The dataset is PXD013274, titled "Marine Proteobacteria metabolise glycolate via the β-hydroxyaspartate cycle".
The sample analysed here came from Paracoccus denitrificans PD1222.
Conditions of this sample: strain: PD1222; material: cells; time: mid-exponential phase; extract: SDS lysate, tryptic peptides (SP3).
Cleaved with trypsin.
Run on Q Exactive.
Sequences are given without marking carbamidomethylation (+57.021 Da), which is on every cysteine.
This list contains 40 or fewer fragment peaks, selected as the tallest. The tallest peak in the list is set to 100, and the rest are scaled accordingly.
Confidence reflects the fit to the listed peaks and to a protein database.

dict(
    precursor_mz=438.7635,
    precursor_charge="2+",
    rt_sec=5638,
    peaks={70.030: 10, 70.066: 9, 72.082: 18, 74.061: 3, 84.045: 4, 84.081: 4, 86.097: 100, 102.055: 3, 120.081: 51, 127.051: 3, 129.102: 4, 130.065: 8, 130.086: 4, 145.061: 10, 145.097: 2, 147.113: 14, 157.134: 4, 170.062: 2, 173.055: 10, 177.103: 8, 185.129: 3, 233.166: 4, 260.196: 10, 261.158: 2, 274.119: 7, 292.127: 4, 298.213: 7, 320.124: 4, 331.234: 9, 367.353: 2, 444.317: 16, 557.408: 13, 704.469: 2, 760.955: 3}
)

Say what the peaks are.
* 84.08 = Imm-K-NH3
* 86.10 = Imm-L/I
* 120.08 = Imm-F
* 129.10 = y1-H2O
* 130.09 = y1-NH3
* 145.06 = a2
* 147.11 = y1
* 157.13 = int(LA-CO)
* 173.06 = b2
* 185.13 = int(LA)
* 233.17 = int(FL-CO)
* 260.20 = y2
* 261.16 = int(FL)
* 292.13 = a3
* 298.21 = int(LLA)
* 320.12 = b3
* 331.23 = y3
* 444.32 = y4
* 704.47 = y6

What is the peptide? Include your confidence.
  DGFLLALK | 99%

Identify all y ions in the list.
y1, y2, y3, y4 and y6.

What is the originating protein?
Amino acid/amide ABC transporter substrate-binding protein, HAAT family (Pden_5095, A1BCB1), residues 46 to 53.

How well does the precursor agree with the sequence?
The error is +0.9 ppm relative to the theoretical m/z of 438.7631.

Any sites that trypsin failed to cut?
It has none.